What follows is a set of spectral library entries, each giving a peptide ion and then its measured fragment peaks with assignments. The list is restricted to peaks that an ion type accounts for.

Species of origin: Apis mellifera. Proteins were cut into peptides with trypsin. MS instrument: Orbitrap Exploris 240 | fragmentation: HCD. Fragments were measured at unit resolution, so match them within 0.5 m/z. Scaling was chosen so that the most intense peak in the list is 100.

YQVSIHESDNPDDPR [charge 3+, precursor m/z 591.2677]
m/z 136.20, intensità 45 (immonium Y) / m/z 175.22, intensità 11 (y1)
m/z 254.26, intensità 2 (y2-18) / m/z 255.24, intensità 5 (y2-17)
m/z 272.30, intensità 100 (y2) / m/z 275.18, intensità 4 (b2-17)
m/z 292.19, intensità 11 (b2) / m/z 599.35, intensità 3 (y5)
m/z 713.39, intensità 2 (y6) / m/z 915.47, intensità 2 (y8)
m/z 916.48, intensità 1 (y8 isotope) / m/z 1044.50, intensità 2 (y9)
m/z 1045.53, intensità 1 (y9 isotope)
Posterior probability: 99%

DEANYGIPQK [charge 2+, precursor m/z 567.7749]
m/z 129.23, intensità 12 (y1-18) / m/z 136.13, intensità 9 (immonium Y)
m/z 147.20, intensità 10 (y1) / m/z 217.14, intensità 42 (a2)
m/z 245.18, intensità 41 (b2) / m/z 257.22, intensità 4 (y2-18)
m/z 258.24, intensità 9 (y2-17) / m/z 275.21, intensità 7 (y2)
m/z 316.16, intensità 9 (b3) / m/z 354.25, intensità 6 (y3-18)
m/z 372.30, intensità 100 (y3) / m/z 373.26, intensità 15 (y3 isotope)
m/z 430.15, intensità 3 (b4) / m/z 485.37, intensità 4 (y4)
m/z 542.43, intensità 11 (y5) / m/z 543.43, intensità 3 (y5 isotope)
m/z 705.48, intensità 7 (y6) / m/z 706.45, intensità 3 (y6 isotope)
m/z 802.47, intensità 3 (y7-17) / m/z 819.50, intensità 4 (y7)
m/z 820.51, intensità 2 (y7 isotope) / m/z 873.50, intensità 2 (y8-17)
m/z 890.53, intensità 4 (y8) / m/z 891.51, intensità 2 (y8 isotope)
Posterior probability: 99%

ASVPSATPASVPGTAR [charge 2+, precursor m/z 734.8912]
m/z 157.16, intensità 7 (y1-18) / m/z 159.19, intensità 6 (b2)
m/z 175.21, intensità 8 (y1) / m/z 228.24, intensità 3 (y2-18)
m/z 229.27, intensità 4 (y2-17) / m/z 240.24, intensità 11 (b3-18)
m/z 327.23, intensità 6 (a4) / m/z 329.22, intensità 5 (y3-18)
m/z 355.26, intensità 4 (b4) / m/z 428.30, intensità 7 (y9^2)
m/z 484.35, intensità 9 (y5-17) / m/z 501.35, intensità 28 (y5)
m/z 502.35, intensità 6 (y5 isotope) / m/z 600.40, intensità 4 (y6)
m/z 687.41, intensità 6 (y7) / m/z 758.49, intensità 6 (y8)
m/z 855.61, intensità 100 (y9) / m/z 856.57, intensità 37 (y9 isotope)
m/z 956.62, intensità 18 (y10) / m/z 957.56, intensità 6 (y10 isotope)
m/z 1027.69, intensità 9 (y11) / m/z 1028.62, intensità 4 (y11 isotope)
m/z 1114.71, intensità 11 (y12) / m/z 1115.71, intensità 6 (y12 isotope)
m/z 1211.82, intensità 25 (y13) / m/z 1212.81, intensità 15 (y13 isotope)
Posterior probability: 99%